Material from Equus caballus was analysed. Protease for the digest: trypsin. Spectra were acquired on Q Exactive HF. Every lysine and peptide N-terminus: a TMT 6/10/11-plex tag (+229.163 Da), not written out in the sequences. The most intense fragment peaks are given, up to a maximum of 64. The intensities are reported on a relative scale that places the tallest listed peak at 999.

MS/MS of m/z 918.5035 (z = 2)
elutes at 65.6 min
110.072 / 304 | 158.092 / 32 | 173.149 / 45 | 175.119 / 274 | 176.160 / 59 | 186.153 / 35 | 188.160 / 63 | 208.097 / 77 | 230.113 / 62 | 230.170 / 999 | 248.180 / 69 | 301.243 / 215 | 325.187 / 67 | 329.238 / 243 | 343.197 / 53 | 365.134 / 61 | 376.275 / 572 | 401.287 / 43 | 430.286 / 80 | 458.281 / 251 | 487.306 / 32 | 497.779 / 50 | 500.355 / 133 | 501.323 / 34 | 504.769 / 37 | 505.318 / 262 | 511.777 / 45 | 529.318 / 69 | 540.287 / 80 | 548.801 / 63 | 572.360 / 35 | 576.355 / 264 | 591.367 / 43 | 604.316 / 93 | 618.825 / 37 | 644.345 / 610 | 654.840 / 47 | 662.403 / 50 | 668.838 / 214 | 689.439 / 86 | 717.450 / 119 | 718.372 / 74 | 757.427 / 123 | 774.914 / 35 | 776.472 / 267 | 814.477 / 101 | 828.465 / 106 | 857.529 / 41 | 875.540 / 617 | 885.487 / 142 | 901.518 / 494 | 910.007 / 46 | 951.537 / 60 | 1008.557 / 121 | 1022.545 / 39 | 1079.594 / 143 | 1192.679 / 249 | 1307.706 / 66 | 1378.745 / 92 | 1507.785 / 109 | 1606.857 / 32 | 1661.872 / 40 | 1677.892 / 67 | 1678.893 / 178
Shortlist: {"VEADIAGHGQEVLIR": "very high, 99%"}
Mods: only the fixed ones
Calculated monoisotopic mass: 1835.0104 Da
Species: Equus caballus
Neutral mass: 1834.992 Da
Peaks accounted for:
110.072 / 304 = H immonium | 158.092 / 32 = y1-17 | 173.149 / 45 = none | 175.119 / 274 = y1 | 176.160 / 59 = none | 186.153 / 35 = none | 188.160 / 63 = none | 208.097 / 77 = none | 230.113 / 62 = none | 230.170 / 999 = intact tag | 248.180 / 69 = none | 301.243 / 215 = a1 | 325.187 / 67 = none | 329.238 / 243 = b1 | 343.197 / 53 = none | 365.134 / 61 = none | 376.275 / 572 = none | 401.287 / 43 = y3 | 430.286 / 80 = a2 | 458.281 / 251 = b2 | 487.306 / 32 = none | 497.779 / 50 = none | 500.355 / 133 = y4 | 501.323 / 34 = a3 | 504.769 / 37 = none | 505.318 / 262 = none | 511.777 / 45 = b8^2 | 529.318 / 69 = b3 | 540.287 / 80 = b9^2 | 548.801 / 63 = none | 572.360 / 35 = none | 576.355 / 264 = none | 591.367 / 43 = none | 604.316 / 93 = b10^2 | 618.825 / 37 = none | 644.345 / 610 = b4 | 654.840 / 47 = none | 662.403 / 50 = none | 668.838 / 214 = b11^2 | 689.439 / 86 = none | 717.450 / 119 = none | 718.372 / 74 = b12^2 | 757.427 / 123 = b5 | 774.914 / 35 = b13^2 | 776.472 / 267 = none | 814.477 / 101 = y7 | 828.465 / 106 = b6 | 857.529 / 41 = none | 875.540 / 617 = none | 885.487 / 142 = b7 | 901.518 / 494 = none | 910.007 / 46 = prec-17^2 | 951.537 / 60 = y8 | 1008.557 / 121 = y9 | 1022.545 / 39 = b8 | 1079.594 / 143 = y10 | 1192.679 / 249 = y11 | 1307.706 / 66 = y12 | 1378.745 / 92 = y13 | 1507.785 / 109 = y14 | 1606.857 / 32 = none | 1661.872 / 40 = none | 1677.892 / 67 = none | 1678.893 / 178 = none